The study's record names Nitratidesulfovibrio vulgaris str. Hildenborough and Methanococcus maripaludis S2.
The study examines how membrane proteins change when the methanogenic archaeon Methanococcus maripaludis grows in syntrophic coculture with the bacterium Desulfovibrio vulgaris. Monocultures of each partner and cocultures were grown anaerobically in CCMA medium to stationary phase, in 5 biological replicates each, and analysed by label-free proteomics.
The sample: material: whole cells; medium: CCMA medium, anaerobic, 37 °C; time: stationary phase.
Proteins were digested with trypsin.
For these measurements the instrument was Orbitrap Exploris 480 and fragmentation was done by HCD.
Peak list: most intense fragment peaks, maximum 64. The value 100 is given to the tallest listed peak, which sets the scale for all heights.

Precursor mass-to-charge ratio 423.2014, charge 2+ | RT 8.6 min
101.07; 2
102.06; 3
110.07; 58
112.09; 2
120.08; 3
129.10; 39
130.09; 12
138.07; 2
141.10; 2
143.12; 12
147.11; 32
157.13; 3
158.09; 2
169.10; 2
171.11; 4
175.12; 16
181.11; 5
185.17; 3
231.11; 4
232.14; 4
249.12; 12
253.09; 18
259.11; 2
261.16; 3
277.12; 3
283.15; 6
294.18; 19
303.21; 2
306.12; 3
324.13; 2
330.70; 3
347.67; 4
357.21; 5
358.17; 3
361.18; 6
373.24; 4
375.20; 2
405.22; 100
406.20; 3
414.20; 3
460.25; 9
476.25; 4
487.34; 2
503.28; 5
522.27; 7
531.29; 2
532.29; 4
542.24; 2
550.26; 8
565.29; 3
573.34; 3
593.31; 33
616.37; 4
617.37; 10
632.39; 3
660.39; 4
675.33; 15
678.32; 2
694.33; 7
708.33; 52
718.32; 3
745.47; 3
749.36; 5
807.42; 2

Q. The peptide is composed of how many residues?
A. Residues: 7.

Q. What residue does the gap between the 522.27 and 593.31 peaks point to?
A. Observed 71.04, residue mass 71.04, matched to alanine (A).

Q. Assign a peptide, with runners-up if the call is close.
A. HDAFAER
How sure: 0.99
Competing matches: n/a

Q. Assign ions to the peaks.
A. immonium E (102.06) | immonium H (110.07) | immonium R-17 (112.09) | immonium F (120.08) | y1-17 (158.09) | y1 (175.12) | b2 (253.09) | b3-18 (306.12) | b3 (324.13) | y3-17 (358.17) | y3 (375.20) | prec-18^2 (414.20) | y4 (522.27) | b5 (542.24) | y5 (593.31) | y6 (708.33)
Probable co-eluting peptide: VRHGDELVEGR, 3+, precursor 422.89. Ions: y2 (232.14) | y3 (361.18) | y4 (460.25) | y5 (573.34) | b6 (694.33) | b7 (807.42)